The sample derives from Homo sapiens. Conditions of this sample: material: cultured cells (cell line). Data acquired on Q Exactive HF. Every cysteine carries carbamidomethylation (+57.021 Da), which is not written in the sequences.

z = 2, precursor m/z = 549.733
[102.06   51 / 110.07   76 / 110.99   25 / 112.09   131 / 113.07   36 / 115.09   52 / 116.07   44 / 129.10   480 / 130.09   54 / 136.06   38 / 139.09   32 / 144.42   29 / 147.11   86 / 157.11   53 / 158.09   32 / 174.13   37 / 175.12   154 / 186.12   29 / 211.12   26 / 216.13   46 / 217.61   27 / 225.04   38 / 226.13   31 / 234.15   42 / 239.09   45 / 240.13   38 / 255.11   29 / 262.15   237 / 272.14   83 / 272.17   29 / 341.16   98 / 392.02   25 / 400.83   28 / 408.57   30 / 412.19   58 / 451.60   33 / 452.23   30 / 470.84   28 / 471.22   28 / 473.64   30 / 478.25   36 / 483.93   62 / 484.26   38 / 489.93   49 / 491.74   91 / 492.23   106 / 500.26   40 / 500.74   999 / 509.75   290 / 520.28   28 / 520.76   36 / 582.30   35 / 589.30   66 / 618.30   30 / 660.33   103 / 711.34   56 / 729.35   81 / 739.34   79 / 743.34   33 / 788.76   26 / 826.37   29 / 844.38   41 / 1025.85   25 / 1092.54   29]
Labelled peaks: -
Best hit: no confident match
Precursor neutral mass: 1097.451 Da